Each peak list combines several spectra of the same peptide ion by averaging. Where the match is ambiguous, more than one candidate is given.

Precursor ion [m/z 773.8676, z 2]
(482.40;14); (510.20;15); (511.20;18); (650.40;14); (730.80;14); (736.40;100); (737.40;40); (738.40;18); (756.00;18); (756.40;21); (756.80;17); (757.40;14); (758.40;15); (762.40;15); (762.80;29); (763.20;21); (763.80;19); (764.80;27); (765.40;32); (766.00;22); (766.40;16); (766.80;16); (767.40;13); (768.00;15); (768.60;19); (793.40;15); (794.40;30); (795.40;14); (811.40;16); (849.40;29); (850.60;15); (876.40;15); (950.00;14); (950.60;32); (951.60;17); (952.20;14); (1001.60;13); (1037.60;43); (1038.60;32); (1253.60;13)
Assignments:
- 736.40: y6+
- 849.40: y7+ +L
- 950.60: y8+ +T
- 1037.60: y9+ +S
- 510.20: b4+
- 811.40: b7+ +STL
- 1253.60: b11+
- 793.40: b7-H2O+
- 794.40: b7-NH3+
- 764.80: precursor-H2O++
- 737.40: y6+ 13C
- 795.40: b7-NH3+ 13C
- 850.60: y7+ 13C
- 951.60: y8+ 13C
- 1038.60: y9+ 13C
Shortlist:
* MTNYSTLPVMDFK (45%)
* MTNYSTIPVMDFK (45%)

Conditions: The sample material stems from Danio rerio. Method used for fragmentation: CID. Fragment m/z values are accurate only to about 0.5.